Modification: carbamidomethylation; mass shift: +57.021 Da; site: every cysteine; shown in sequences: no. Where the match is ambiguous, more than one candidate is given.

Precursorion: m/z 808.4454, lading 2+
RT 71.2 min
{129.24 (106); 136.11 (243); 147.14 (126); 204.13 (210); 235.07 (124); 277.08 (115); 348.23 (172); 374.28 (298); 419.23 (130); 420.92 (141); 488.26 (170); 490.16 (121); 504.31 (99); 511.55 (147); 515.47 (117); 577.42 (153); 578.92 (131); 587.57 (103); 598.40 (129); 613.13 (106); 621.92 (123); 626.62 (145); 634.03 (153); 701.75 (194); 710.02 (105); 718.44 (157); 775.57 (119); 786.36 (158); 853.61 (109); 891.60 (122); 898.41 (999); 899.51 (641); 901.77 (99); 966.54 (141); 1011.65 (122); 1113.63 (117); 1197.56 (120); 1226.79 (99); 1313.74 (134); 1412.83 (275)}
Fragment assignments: 147.14: y1; 204.13: y2; 374.28: y4; 621.92: b11++; 853.61: b8; 966.54: b9; 1113.63: b10; 1313.74: b12; 1412.83: b13
Proposed peptide: GRPVTVQDLFEAVGK
Confidence in the match: high
Formula: C72H118N20O22
Precursor error: +2.0 ppm
Backbone bonds with an ion: 7 of 14
From protein: Dihydroxy-acid dehydratase (ilvD, A0A1P8QVI2)
Protein positions: 162-176
Organism: Methylorubrum extorquens
Residues whose order the peaks leave open: G1-D8

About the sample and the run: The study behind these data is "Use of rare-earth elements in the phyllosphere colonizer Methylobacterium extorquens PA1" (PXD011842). The sample under study is from Methylorubrum extorquens PA1. Protease: trypsin. How were the spectra acquired? On Orbitrap Fusion, using HCD. The fragment scans are low resolution (about ±0.5 m/z).